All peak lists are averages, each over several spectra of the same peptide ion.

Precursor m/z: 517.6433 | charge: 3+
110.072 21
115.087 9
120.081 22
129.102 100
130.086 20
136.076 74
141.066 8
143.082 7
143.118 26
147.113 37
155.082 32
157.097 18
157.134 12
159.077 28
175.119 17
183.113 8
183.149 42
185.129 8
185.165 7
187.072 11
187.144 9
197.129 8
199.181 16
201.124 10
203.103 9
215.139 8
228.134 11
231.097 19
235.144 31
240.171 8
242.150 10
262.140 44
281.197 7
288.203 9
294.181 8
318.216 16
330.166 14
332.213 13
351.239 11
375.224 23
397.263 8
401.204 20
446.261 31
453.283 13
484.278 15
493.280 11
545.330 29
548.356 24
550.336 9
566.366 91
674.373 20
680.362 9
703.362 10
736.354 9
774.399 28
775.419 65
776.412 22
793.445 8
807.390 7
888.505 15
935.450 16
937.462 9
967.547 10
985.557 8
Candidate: GLKPGIPLTEVAIDK
Est. probability: 0.99
Modifications: none
Intensity explained: 51%
Source protein: 3-isopropylmalate dehydratase large subunit (leuC, P0A6A6)
Taxon: Escherichia coli
Stretches of unproven order: G1-G5
Fragment ions: 129.10 -> y1-H2O | 130.09 -> y1-NH3 | 143.12 -> a2 | 147.11 -> y1 | 262.14 -> y2 | 281.20 -> b3-H2O | 330.17 -> int. TEV | 332.21 -> b7^2+ | 375.22 -> y3 | 401.20 -> int. TEVA | 446.26 -> y4 | 453.28 -> b5 | 484.28 -> y9-H2O^2+ | 493.28 -> y9^2+ | 545.33 -> y5 | 548.36 -> b6-H2O | 566.37 -> b6 | 674.37 -> y6 | 775.42 -> y7 | 776.41 -> y7 M+1 | 888.51 -> y8 | 967.55 -> y9-H2O | 985.56 -> y9

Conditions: The biological material was derived from Escherichia coli. Frag. method: HCD.